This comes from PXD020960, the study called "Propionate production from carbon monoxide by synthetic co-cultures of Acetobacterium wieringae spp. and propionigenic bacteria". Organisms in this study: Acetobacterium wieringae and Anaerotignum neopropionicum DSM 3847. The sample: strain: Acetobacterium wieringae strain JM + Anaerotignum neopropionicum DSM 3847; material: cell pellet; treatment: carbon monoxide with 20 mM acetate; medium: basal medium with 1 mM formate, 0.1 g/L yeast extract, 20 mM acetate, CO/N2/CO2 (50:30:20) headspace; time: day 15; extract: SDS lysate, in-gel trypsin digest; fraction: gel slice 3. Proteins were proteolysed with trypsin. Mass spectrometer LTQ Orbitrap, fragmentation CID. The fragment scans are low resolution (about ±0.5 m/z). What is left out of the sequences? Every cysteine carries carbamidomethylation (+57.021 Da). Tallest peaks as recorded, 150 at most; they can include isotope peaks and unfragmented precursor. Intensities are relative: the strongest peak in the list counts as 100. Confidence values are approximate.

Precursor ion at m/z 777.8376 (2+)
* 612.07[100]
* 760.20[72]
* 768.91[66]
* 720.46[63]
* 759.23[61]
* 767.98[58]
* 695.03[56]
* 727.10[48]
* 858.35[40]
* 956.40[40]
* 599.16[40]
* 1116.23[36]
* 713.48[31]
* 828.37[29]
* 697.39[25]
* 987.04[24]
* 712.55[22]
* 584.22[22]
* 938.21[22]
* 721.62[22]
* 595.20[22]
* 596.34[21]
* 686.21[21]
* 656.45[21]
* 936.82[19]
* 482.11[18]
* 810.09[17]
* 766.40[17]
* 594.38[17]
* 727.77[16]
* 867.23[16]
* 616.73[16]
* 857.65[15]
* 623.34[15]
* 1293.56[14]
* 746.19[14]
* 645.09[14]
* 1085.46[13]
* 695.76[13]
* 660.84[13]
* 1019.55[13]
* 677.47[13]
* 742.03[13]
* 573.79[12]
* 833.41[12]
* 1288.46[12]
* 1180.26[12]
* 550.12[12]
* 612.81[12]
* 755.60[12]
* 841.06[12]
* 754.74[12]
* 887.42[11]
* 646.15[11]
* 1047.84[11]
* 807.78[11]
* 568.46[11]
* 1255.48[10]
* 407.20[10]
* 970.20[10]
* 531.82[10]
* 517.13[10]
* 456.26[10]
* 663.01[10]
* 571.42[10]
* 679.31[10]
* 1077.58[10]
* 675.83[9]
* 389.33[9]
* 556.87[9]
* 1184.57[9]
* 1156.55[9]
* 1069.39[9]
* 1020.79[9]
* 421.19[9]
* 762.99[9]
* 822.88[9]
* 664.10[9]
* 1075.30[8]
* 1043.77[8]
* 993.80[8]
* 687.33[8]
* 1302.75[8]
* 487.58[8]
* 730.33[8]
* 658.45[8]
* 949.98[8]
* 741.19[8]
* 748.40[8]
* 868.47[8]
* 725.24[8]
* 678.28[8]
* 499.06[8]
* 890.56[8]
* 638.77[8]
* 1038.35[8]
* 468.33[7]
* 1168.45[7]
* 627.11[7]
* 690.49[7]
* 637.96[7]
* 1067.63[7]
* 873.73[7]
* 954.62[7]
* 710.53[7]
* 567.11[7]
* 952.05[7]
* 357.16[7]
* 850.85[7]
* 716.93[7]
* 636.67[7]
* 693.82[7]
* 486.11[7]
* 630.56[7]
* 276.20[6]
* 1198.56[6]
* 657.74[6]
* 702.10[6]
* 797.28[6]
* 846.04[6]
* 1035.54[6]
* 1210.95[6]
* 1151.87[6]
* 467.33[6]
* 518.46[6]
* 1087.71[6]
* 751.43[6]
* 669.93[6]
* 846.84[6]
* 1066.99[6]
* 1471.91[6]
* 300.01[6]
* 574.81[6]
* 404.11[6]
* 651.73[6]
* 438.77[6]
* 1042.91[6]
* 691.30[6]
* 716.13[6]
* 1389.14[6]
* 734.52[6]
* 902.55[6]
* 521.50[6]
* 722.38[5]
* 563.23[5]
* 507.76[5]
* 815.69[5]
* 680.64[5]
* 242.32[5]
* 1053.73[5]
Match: LNELEQMEEDGTF
Certainty: secure, 99%
Other candidates: nothing close
PTMs: none
Monoisotopic mass: 1553.6556 Da
Precursor error: +3.3 ppm
Source protein: Small ribosomal subunit protein uS2 (rpsB, A0A1F2PE05)
Position in protein: 114-126
Species: Acetobacterium wieringae
Measured neutral mass: 1553.661 Da
Termini: one end was not made by the enzyme
Residues the ladder does not order: L1-E3, D10-G11, T12-F13
Explained peaks: 768.91 = precursor-H2O^2+, 727.10 = b6, 858.35 = b7, 956.40 = y8, 599.16 = b5, 1116.23 = b9, 828.37 = y7, 1085.46 = y9, 1288.46 = b11, 550.12 = y5-H2O, 357.16 = b3, 1198.56 = y10